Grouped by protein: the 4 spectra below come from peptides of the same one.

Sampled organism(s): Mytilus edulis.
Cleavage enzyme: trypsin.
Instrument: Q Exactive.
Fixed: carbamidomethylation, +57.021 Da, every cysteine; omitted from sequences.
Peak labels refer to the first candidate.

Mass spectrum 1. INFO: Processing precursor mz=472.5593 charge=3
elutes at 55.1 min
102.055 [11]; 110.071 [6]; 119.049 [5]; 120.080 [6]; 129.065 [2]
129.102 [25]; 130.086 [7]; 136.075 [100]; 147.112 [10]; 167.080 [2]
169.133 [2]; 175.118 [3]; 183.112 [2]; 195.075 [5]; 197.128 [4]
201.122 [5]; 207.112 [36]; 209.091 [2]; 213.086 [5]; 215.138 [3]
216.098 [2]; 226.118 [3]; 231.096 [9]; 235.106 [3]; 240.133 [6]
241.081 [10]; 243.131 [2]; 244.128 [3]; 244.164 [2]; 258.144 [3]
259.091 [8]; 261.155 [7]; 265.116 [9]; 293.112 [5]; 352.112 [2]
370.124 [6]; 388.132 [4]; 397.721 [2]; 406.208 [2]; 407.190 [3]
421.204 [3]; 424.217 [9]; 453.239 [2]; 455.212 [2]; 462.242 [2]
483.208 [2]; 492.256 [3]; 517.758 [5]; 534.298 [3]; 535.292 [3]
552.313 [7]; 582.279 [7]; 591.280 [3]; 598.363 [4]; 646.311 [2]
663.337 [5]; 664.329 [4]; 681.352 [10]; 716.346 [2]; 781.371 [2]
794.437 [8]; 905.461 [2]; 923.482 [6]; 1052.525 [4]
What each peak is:
147.11,y1 +K
261.16,y2 +N
424.22,y3 +Y
552.31,y4 +K
681.35,y5 +E
794.44,y6 +I
397.72,y6++
923.48,y7 +E
462.24,y7++
1052.53,y8 +E
591.28,y9++ +E
235.11,b2 +AY
129.10,y1-H2O
130.09,y1-NH3
244.13,y2-NH3
406.21,y3-H2O
407.19,y3-NH3
534.30,y4-H2O
663.34,y5-H2O
664.33,y5-NH3
905.46,y7-H2O
453.24,y7-H2O++
517.76,y8-H2O++
582.28,y9-H2O++
207.11,a2
215.14,int EI-CO
231.10,int EE-CO
240.13,int EK-H2O
241.08,int EE-H2O
243.13,int EI
258.14,int EK
259.09,int EE
265.12,int YE-CO
293.11,int YE
370.12,int EEE-H2O
388.13,int EEE
421.20,int EKY
102.06,imm E
136.08,imm Y
Putative peptide: AYEEEIEKYNK (prob. 0.99)

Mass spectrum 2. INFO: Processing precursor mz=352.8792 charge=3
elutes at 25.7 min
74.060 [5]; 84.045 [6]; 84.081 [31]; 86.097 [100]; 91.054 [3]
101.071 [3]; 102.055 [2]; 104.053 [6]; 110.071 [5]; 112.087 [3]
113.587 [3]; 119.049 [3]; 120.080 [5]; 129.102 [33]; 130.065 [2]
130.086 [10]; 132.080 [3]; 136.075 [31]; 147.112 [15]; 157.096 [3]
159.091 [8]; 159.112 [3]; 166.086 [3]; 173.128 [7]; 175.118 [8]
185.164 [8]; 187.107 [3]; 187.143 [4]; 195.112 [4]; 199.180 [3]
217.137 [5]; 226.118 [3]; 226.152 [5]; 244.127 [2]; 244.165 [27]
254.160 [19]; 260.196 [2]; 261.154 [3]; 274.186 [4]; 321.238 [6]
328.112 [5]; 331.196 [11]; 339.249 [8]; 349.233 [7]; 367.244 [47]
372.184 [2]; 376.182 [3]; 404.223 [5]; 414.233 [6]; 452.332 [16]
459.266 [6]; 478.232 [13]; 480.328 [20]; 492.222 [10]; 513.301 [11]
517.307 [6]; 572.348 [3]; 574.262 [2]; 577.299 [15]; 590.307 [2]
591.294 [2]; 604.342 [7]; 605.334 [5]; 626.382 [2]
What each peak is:
147.11,y1 +K
74.06,y1++
244.17,y2 +P
331.20,y3 +S
478.23,y4 +M(ox)
577.30,y5 +V
254.16,b2 +RP
367.24,b3 +L
480.33,b4 +I
129.10,y1-H2O
130.09,y1-NH3
226.15,y2-H2O
157.10,y3-H2O++
414.23,y4-CH4SO
513.30,y5-CH4SO
626.38,y6-CH4SO
349.23,b3-H2O
175.12,b3-H2O++
339.25,a3
452.33,a4
84.08,imm K-NH3
86.10,imm L/I
104.05,imm M
112.09,imm R-NH3
Putative peptide: RPLIVM(ox)SPK (prob. 0.99)

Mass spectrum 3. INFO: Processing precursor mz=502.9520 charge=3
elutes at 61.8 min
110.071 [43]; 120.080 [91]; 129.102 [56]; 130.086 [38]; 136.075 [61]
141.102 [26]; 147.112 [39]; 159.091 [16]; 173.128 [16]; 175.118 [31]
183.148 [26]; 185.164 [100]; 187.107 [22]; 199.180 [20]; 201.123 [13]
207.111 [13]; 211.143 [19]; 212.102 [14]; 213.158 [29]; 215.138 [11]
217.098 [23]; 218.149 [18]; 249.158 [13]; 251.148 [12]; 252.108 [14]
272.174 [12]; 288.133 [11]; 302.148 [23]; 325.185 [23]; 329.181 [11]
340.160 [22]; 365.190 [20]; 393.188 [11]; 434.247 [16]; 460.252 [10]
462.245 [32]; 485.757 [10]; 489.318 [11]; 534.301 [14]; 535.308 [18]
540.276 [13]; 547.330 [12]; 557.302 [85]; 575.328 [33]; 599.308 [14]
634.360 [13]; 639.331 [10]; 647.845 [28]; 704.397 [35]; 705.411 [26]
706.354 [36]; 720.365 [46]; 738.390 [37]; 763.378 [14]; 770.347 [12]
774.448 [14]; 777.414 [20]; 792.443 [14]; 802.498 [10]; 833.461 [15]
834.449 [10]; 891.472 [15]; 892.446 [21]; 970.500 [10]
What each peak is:
147.11,y1 +K
218.15,y2 +A
460.25,y4 +NQ
557.30,y5 +P
720.37,y6 +Y
970.50,y8 +HL
485.76,y8++
647.85,y11++ +PLN
213.16,b2 +IV
129.10,y1-H2O
130.09,y1-NH3
201.12,y2-NH3
329.18,y3-NH3
540.28,y5-NH3
639.33,y11-NH3++
185.16,a2
325.19,int PLN
340.16,int PNQ
365.19,int LNH
462.25,int PLNH
575.33,int PLNHL
738.39,int PLNHLY
110.07,imm H
136.08,imm Y
Putative peptide: IVPLNHLYPNQAK (prob. 0.99)

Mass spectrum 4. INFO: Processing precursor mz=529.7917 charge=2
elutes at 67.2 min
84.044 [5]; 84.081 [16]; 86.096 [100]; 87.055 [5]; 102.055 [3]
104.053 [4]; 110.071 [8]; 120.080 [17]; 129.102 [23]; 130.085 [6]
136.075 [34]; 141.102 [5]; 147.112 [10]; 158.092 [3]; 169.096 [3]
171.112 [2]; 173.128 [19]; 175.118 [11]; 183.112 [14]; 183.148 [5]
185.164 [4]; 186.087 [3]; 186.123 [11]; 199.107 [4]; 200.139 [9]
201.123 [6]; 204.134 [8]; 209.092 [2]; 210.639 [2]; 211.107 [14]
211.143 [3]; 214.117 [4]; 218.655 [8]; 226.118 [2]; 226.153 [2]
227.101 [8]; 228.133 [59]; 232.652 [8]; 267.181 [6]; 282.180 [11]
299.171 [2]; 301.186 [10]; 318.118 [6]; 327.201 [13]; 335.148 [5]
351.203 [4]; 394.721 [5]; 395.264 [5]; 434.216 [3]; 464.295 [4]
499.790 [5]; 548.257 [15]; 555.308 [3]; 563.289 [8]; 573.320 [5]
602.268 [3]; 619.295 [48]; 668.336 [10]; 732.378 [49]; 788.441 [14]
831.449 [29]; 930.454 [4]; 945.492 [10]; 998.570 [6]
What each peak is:
175.12,y1 +R
335.15,y2 +C
434.22,y3 +V
548.26,y4 +N
619.30,y5 +A
732.38,y6 +L
831.45,y7 +V
945.49,y8 +N
228.13,b2 +LN
327.20,b3 +V
158.09,y1-NH3
318.12,y2-NH3
602.27,y5-NH3
211.11,b2-NH3
200.14,a2
186.09,int AN
186.12,int NV-CO
214.12,int NV
299.17,int LAN
86.10,imm L/I
87.06,imm N
Putative peptide: LNVLANVCR (prob. 0.99)

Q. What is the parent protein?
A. oxoglutarate dehydrogenase (succinyl-transferring) (MEDL_47223, A0A8S3TLU8).

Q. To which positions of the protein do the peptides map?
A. LNVLANVCR (69-77), AYEEEIEKYNK (308-318), IVPLNHLYPNQAK (453-465), RPLIVMSPK (604-612).

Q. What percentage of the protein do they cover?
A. They cover 42 of 774 residues (5%).